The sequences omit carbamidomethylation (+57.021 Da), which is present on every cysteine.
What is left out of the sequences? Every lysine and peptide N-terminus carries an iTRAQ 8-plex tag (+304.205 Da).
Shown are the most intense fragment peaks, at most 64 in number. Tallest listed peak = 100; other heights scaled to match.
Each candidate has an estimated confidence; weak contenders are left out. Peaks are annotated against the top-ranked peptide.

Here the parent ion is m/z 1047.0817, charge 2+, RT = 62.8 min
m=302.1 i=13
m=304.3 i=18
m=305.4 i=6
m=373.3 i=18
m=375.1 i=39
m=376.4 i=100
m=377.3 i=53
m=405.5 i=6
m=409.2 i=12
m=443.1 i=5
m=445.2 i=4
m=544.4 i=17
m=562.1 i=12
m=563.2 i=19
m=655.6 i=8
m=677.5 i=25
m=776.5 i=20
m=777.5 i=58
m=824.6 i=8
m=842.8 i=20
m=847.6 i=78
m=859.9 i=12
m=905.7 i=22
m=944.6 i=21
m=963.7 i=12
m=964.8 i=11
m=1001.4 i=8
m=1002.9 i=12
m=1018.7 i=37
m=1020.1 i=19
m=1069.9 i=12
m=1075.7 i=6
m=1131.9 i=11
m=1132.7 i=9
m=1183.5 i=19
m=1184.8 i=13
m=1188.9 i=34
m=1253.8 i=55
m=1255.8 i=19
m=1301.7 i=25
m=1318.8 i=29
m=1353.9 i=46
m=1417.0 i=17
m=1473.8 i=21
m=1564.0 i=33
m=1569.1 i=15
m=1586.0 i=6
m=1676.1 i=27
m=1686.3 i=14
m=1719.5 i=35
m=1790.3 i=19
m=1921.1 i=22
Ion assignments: 376.4 [b_1], 847.6 [b_6], 1018.7 [y_9], 1188.9 [b_9], 677.5 [b_4], 905.7 [y_8], 944.6 [b_7-H2O], 776.5 [b_5], 1417.0 [y_13], 544.4 [b_3-H2O], 1569.1 [b_13-NH3], 859.9 [y_16^2], 409.2 [y_3], 1131.9 [y_10], 1132.7 [y_10 13C], 1586.0 [b_13], 1075.7 [b_8]
Putative peptide: ASVDVADLIGLNLVM[Oxidation]SR [99%]
Modifications: oxidation on M15; Molecular formula: C83[13C]7H157N24[15N]O29S; Calculated mass: 2092.1505 Da; Precursor error: -0.8 ppm; Explained intensity: 38%; Cleavages seen: 9 of 16; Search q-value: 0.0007; Observed mass: 2092.149 Da; Residues whose order the peaks leave open: S2-D4, G10-L13, M15-R17

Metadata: The sample is from Rattus rattus. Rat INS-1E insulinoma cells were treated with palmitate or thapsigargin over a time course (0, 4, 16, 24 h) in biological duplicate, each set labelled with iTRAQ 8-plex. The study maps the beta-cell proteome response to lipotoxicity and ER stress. The sample: material: INS-1E insulinoma cells; strain: INS-1E. Enzymatic digestion was performed using trypsin. Recorded with CID fragmentation (instrument: LTQ Orbitrap Velos). Low-resolution MS/MS; allow 0.5 m/z on fragment masses.